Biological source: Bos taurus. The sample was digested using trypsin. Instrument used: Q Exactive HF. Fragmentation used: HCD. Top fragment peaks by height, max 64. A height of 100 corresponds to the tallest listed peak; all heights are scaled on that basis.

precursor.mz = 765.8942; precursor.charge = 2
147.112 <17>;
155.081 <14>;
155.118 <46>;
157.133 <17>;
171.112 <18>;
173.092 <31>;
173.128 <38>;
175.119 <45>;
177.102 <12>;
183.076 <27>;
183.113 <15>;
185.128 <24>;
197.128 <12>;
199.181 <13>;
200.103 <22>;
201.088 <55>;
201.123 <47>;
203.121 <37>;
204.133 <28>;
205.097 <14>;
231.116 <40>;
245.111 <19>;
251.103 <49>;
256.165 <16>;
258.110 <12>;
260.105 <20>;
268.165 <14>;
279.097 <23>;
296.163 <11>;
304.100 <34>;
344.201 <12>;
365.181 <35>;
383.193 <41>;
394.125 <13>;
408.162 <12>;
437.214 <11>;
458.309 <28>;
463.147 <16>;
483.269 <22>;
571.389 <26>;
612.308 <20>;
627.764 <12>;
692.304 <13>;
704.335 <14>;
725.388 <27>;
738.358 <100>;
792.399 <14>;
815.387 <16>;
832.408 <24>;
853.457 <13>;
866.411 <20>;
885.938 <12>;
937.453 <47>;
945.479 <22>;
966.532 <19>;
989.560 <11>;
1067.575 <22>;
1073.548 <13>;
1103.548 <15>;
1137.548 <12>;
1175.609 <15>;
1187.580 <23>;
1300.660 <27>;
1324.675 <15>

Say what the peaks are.
147.112 -> y1 +K, 204.133 -> y2 +G, 704.335 -> y6, 832.408 -> y7 +Q, 945.479 -> y8 +L, 1073.548 -> y9 +Q, 1187.580 -> y10 +N, 1300.660 -> y11 +I, 231.116 -> b2 +VM, 344.201 -> b3 +I, 815.387 -> y7-NH3, 203.121 -> a2

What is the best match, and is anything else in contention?
VMINQLQEELEGK
Probability correct: 99%
Probably mixed in: EALSLAQMQEQTLQLEHQAK [z=3] - 201.088 -> b2, 612.308 -> y5, 725.388 -> y6, 966.532 -> y8, 1067.575 -> y9, 1324.675 -> y11